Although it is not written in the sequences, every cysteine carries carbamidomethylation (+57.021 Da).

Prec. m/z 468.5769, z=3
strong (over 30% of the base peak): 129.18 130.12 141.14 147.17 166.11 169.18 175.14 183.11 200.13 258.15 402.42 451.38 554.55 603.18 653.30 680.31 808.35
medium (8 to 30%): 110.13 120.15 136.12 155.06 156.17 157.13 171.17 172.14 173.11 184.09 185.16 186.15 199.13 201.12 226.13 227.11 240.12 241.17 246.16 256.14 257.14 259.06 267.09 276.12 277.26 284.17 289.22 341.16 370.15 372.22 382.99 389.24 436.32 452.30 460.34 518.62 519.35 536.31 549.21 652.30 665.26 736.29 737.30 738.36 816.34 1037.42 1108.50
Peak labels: imm(F) at 120.15 | y1-H2O at 129.18 | y1 at 147.17 | b2-NH3 at 183.11 | b2 at 200.13 | y2 at 276.12 | b8^2+ or y10^3+ at 370.15 | y3-NH3 at 372.22 | y3 at 389.24 | y11^3+ at 402.42 | y4 at 536.31 | y10^2+ at 554.55 | y11^2+ at 603.18 | y5 at 665.26 | y6 at 736.29
Match: AQPAGDKAEFIEK - 99%
Molecular formula: C62H98N16O21 | Theoretical neutral mass: 1402.7092 Da | Share of listed intensity explained: 38% | Precursor neutral mass: 1402.709 Da

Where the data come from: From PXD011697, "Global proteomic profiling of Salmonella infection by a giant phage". The analysed material came from Salmonella phage SPN3US. Conditions of this sample: material: cells; medium: M9CA medium with glucose. The proteins underwent trypsin digestion. Mass spectrometer: Orbitrap Fusion Lumos. Fragment masses are of low resolution, good to about 0.5 m/z.